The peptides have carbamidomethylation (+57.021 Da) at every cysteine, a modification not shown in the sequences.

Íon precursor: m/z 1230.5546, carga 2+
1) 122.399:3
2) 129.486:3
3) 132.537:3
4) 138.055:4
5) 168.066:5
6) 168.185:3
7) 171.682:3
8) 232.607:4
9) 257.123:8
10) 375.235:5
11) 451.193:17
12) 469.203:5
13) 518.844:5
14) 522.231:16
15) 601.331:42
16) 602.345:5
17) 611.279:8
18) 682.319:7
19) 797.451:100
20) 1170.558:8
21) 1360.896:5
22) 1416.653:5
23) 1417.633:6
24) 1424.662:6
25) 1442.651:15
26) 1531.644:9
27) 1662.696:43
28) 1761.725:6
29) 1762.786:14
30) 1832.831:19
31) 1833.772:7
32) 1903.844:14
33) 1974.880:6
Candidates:
* QQQTAAAVMDMDEEDPVPEISR - 99%
Modifications: none | Elemental formula: C100H162N28O40S2 | Calculated monoisotopic mass: 2459.0945 Da | Error: +0.1 ppm | Matched intensity: 62% | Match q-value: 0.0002
Assigned peaks:
b2: 257.12
y3: 375.24
b4-NH3: 469.20
y5: 601.33
b6-NH3: 611.28
b7-NH3: 682.32
y7: 797.45
y10: 1170.56
y13: 1531.64
y14: 1662.70
y17: 1903.84
y18: 1974.88

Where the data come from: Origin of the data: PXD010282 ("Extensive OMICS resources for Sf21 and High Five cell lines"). Species in the dataset: Spodoptera frugiperda and Trichoplusia ni. Recorded for this sample: strain: High Five; material: cells; extract: tryptic peptides, high pH reversed-phase prefractionated; method: MaxQuant Andromeda peak list, HCD FTMS. enzyme=trypsin. Fragments with a clear isotope pattern were recalculated as singly charged ions.